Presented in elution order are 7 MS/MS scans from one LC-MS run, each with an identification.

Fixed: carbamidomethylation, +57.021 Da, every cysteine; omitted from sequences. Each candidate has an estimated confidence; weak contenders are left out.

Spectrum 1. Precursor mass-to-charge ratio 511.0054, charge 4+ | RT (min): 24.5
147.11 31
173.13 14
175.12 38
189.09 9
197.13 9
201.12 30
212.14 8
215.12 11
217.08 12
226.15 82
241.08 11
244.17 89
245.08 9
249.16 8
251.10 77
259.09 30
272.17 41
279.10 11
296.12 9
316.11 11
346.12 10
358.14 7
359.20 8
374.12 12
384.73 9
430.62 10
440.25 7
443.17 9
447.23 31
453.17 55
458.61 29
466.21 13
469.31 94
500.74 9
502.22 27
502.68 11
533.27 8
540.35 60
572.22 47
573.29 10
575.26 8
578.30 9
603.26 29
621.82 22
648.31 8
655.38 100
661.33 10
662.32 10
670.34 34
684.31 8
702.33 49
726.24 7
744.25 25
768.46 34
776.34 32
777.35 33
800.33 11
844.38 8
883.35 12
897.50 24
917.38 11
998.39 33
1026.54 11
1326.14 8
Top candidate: VTKN[+0.9840]EEPSEEEIDAPKPK
Assignment confidence: 0.99
Runners-up: nothing close
Elemental formula: C87H141N21O35
Neutral mass: 2039.992 Da
Order not shown by the fragments: V1-T2, K3-E5, P15-K16
Peak identities: y1 at 147.11, a2 at 173.13, internal SE-CO at 189.09, b2 at 201.12, internal SE at 217.08, y2-H2O at 226.15, internal EE-H2O at 241.08, y2 at 244.17, internal N[+0.9840]E at 245.08, internal EE at 259.09, internal SEE at 346.12, internal N[+0.9840]EE at 374.12, y7^2 at 384.73, y8-H2O^2 at 440.25, internal EEPS at 443.17, y12^3 at 447.23, y4 at 469.31, y5 at 540.35, internal PSEEE at 572.22, b5 at 573.29, y10^2 at 578.30, y11^2 at 621.82, y6 at 655.38, y12-H2O^2 at 661.33, y12^2 at 670.34, b6 at 702.33, y7 at 768.46, y8 at 897.50, y9 at 1026.54

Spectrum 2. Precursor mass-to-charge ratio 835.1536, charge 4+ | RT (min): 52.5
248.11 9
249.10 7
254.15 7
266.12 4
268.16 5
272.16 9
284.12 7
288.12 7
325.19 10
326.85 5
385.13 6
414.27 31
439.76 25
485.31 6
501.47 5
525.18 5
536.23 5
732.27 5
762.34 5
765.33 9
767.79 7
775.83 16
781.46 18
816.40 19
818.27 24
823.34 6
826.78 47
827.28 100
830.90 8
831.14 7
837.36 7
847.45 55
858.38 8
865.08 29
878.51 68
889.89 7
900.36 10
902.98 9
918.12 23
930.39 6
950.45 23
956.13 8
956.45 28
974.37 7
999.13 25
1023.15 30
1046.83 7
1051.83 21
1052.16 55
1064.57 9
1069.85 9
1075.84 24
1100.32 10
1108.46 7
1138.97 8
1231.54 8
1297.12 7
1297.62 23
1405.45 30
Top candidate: LASAEDSAPADKDEDEPPGHLQGEPPAQAPVAK
Assignment confidence: 0.90
Runners-up: nothing close
Elemental formula: C142H221N39O54
Neutral mass: 3336.585 Da
Order not shown by the fragments: L1-A2, D6-A8, P9-E16, P17-Q22, G23-E24, P26-Q28, P30-K33
Peak identities: b3-H2O at 254.15, internal APV at 268.16, b3 at 272.16, internal PAD at 284.12, internal SAE at 288.12, b4-H2O at 325.19, y4 at 414.27, y9^2 at 439.76, y5 at 485.31, y8 at 781.46, precursor-NH3^4 at 830.90, y17^2 at 847.45, y25^3 at 865.08, y9 at 878.51, y18-H2O^2 at 902.98, y28^3 at 956.13, y29^3 at 999.13, y31^3 at 1051.83, y31^3 M+1 at 1052.16, y11 at 1064.57, y25^2 at 1297.12

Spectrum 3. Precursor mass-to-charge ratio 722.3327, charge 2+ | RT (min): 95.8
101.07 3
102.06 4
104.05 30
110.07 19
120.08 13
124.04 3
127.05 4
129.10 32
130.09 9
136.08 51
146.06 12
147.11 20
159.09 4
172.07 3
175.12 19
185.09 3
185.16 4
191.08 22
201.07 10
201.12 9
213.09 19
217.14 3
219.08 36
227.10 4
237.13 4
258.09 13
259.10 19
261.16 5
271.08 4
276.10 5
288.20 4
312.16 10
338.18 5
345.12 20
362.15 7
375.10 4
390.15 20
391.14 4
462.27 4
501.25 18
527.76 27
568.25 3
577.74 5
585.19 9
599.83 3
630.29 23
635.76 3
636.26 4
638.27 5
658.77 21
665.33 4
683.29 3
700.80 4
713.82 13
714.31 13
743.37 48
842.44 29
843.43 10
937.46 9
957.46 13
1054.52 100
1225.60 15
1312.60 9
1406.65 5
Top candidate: MSGNPDVLEYYR
Assignment confidence: 0.99
Runners-up: nothing close
Elemental formula: C63H94N16O21S
Neutral mass: 1442.651 Da
Order not shown by the fragments: M1-S2
Peak identities: immonium E at 102.06, immonium M at 104.05, immonium Y at 136.08, internal GN at 172.07, y1 at 175.12, internal PD-CO at 185.09, a2 at 191.08, b2-H2O at 201.07, internal PD at 213.09, b2 at 219.08, b3-H2O at 258.09, internal SGN at 259.10, b3 at 276.10, internal PDV at 312.16, y2 at 338.18, b4 at 390.15, y3 at 501.25, y8^2 at 527.76, b6-NH3 at 585.19, y4 at 630.29, precursor-NH3^2 at 713.82, precursor-NH3^2 M+1 at 714.31, y5 at 743.37, y6 at 842.44, y7 at 957.46, y8 at 1054.52

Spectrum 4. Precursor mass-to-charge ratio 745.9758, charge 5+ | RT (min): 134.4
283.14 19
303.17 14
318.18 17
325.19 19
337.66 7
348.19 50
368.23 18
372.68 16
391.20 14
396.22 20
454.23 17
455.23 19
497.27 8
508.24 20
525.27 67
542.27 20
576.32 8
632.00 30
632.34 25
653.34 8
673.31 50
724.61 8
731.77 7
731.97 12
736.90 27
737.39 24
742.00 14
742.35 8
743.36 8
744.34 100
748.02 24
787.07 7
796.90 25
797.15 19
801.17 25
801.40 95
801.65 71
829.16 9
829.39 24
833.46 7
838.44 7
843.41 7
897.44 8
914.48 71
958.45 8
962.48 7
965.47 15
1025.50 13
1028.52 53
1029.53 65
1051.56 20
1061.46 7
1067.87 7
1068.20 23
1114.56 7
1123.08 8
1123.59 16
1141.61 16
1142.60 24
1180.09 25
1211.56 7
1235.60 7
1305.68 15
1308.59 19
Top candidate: APNLEPPLPEEEKEGSDLRPVVIDGSNVAMSHGNK
Assignment confidence: 0.90
Runners-up: nothing close
Elemental formula: C159H257N45O56S
Neutral mass: 3724.843 Da
Order not shown by the fragments: P2-N3, P6-L8, P9-D17, L18-N27, G33-K35
Peak identities: b3 at 283.14, y3 at 318.18, internal PNL at 325.19, a4 at 368.23, y7^2 at 372.68, b4 at 396.22, internal PNLE at 454.23, y4 at 455.23, a5 at 497.27, b5-NH3 at 508.24, b5 at 525.27, y5 at 542.27, y18^3 at 632.00, y6 at 673.31, y34^5 at 731.77, y34^5 M+1 at 731.97, y7 at 744.34, y8 at 843.41, y27^3 at 965.47, y30^3 at 1067.87, y30^3 M+1 at 1068.20

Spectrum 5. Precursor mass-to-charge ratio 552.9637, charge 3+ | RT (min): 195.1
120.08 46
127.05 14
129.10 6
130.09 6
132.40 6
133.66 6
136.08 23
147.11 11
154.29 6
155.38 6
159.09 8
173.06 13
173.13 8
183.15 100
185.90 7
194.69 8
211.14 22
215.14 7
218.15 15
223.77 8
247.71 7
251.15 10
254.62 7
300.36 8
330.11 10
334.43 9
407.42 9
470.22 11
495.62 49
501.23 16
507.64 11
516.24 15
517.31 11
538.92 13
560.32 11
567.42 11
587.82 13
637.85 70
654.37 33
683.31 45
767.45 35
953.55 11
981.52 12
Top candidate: GDPITGYSVLHWLAK
Assignment confidence: 0.99
Runners-up: nothing close
Elemental formula: C78H117N19O21
Neutral mass: 1655.869 Da
Order not shown by the fragments: G1-D2, P3-I4, T5-Y7, S8-V9, W12-L13
Peak identities: y1-H2O at 129.10, y1-NH3 at 130.09, immonium Y at 136.08, y1 at 147.11, immonium W at 159.09, b2 at 173.06, y2 at 218.15, y4 at 517.31, y11^2 at 637.85, y5 at 654.37, y6 at 767.45, y8 at 953.55

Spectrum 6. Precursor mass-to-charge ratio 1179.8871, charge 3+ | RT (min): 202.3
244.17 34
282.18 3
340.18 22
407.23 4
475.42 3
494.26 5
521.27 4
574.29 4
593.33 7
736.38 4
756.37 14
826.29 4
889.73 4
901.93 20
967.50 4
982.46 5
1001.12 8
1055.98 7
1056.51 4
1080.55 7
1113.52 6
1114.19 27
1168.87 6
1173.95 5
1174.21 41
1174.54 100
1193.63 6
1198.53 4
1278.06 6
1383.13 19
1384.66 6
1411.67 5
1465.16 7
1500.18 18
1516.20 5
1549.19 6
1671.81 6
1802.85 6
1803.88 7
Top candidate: QAPLEPHPLCGLDFCPTNCHINLMEVSYPK
Assignment confidence: 0.90
Runners-up: nothing close
Elemental formula: C155H237N41O46S4
Neutral mass: 3536.639 Da
Order not shown by the fragments: Q1-A2, P3-E5, P6-H7, P8-L9, C10-C15, P16-H20, I21-E25, P29-K30
Peak identities: y2 at 244.17, internal APL at 282.18, internal PLE at 340.18, y3 at 407.23, y4 at 494.26, b5-H2O at 521.27, internal PLEPH at 574.29, y5 at 593.33, b7-NH3 at 756.37, y15^2 at 901.93, y28^3 at 1113.52, precursor-NH3^3 at 1174.21, precursor-NH3^3 M+1 at 1174.54, y10 at 1193.63, y21^2 at 1278.06, y23^2 at 1383.13, b13-NH3 at 1411.67, y25^2 at 1500.18, y15 at 1802.85

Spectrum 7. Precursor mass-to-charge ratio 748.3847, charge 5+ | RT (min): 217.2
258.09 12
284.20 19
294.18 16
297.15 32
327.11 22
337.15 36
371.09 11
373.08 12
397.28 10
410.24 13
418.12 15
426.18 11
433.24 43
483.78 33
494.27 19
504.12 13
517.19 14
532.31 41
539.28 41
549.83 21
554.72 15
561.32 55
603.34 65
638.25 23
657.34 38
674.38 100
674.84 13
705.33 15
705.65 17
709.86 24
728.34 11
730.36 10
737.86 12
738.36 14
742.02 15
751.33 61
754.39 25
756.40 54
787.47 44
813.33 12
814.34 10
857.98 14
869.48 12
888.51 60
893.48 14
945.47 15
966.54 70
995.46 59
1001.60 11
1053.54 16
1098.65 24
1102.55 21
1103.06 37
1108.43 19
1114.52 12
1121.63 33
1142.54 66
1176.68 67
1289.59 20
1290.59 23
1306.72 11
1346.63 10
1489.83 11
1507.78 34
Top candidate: VLALYNQHNPGASAAPCCVPQALEPLPIVYYVGR
Assignment confidence: 0.90
Runners-up: nothing close
Elemental formula: C169H261N45O47S2
Neutral mass: 3736.887 Da
Order not shown by the fragments: V1-A3, Y5-N6, Q7-N9, P10-A15, P16-V19, P20-Q21, A22-E24, P25-L26, Y31-R34
Peak identities: b3 at 284.20, internal PQA at 297.15, b4 at 397.28, internal PQAL at 410.24, internal PCC at 418.12, y8^2 at 483.78, y4 at 494.27, internal PCCV at 517.19, internal IVYY at 539.28, y5 at 657.34, b6 at 674.38, b13-NH3^2 at 674.84, b14-H2O^2 at 709.86, b15^2 at 754.39, y6 at 756.40, y15^2 at 857.98, y7 at 869.48, y8 at 966.54, b9 at 1053.54, y30^3 at 1114.52, y10 at 1176.68, y13 at 1489.83, b15 at 1507.78

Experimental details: Sample organism: Homo sapiens. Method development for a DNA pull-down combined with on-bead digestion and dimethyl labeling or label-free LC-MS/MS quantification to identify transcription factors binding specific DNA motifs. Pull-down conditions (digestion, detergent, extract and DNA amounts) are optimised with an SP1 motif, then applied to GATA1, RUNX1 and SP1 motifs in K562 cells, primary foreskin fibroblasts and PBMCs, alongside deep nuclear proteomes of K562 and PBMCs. Experimental condition: material: peripheral blood mononuclear cell nuclear extract; treatment: none (nuclear proteome); extract: nuclear extract, FASP digest; method: label-free, SAX fractionation; fraction: SAX pH 4. The protein sample was treated with trypsin for digestion. The peptide ions were fragmented by HCD.